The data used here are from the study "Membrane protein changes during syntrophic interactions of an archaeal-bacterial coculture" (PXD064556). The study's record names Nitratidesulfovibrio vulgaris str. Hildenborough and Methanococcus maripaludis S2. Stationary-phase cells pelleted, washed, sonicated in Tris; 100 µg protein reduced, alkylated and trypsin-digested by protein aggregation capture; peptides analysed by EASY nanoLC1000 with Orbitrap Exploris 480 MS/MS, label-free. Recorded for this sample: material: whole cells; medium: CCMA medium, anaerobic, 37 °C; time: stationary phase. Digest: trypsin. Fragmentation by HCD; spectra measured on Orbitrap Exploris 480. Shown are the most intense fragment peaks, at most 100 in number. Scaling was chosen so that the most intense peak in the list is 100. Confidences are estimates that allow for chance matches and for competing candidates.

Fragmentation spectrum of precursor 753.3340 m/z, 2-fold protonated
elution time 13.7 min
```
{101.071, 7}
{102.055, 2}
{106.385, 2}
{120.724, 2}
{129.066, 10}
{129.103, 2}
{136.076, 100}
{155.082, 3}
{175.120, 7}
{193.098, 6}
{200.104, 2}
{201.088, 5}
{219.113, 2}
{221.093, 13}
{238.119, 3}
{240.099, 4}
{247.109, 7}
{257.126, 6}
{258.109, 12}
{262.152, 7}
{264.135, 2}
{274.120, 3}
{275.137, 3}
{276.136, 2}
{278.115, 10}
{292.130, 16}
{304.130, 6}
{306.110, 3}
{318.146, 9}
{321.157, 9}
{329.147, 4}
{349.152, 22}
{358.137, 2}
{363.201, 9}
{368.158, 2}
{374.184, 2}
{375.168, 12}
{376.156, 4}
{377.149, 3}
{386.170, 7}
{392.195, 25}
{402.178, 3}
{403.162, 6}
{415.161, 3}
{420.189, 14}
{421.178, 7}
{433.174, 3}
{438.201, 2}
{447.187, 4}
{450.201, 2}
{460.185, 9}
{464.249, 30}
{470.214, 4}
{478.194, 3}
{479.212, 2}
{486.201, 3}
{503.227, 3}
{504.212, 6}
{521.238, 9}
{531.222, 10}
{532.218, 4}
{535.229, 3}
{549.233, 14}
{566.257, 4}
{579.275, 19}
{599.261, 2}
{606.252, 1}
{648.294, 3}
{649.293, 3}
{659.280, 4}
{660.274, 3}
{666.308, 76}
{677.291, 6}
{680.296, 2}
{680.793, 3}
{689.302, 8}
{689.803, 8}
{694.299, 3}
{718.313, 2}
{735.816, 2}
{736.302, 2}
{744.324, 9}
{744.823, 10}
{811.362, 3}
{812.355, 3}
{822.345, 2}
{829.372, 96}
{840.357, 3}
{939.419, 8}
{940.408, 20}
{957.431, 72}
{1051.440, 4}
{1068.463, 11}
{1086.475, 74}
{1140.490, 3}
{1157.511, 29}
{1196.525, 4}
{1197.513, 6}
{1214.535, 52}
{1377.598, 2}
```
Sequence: AGYGAEQYSDTTSR (99%)
Mods: none; Elemental formula: C62H92N18O26; Calculated mass: 1504.6430 Da; Error: +6.9 ppm; Share of listed intensity explained: 85%; Cleavages seen: 12 of 13; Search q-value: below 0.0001; Measured neutral mass: 1504.653 Da; Residues the ladder does not order: A1-G2
Annotated peaks:
136.076,imm(Y)
829.372,y7
666.308,y6
1086.475,y9
957.431,y8
1214.535,y11
464.249,y4
1157.511,y10
392.195,a5
349.152,b4
940.408,y8-NH3
579.275,y5
292.130,b3
420.189,b5
549.233,b6
221.093,int. GY
258.109,int. EQ
1068.463,y9-H2O
531.222,b6-H2O
744.823,prec-NH3^2
129.066,b2
278.115,int. GYG
321.157,a4
363.201,y3
521.238,a6
744.324,prec-H2O^2
689.803,y12^2 13C
689.302,y12^2
939.419,y8-H2O
386.170,int. GAEQ
175.120,y1
262.152,y2
101.071,a2
1197.513,y11-NH3
677.291,b7
193.098,int. GY-CO
201.088,int. AE
240.099,int. EQ-H2O
659.280,b7-H2O
329.147,int. AEQ
1196.525,y11-H2O
470.214,y8-H2O^2
811.362,y7-H2O
812.355,a8
535.229,y9-NH3^2
649.293,a7
680.793,y12-NH3^2
840.357,b8
1140.490,y10-NH3
274.120,b3-H2O
402.178,b5-H2O
648.294,y6-H2O
680.296,y12-H2O^2
102.055,imm(E)
1377.598,y12
822.345,b8-H2O
264.135,a3
599.261,y11-NH3^2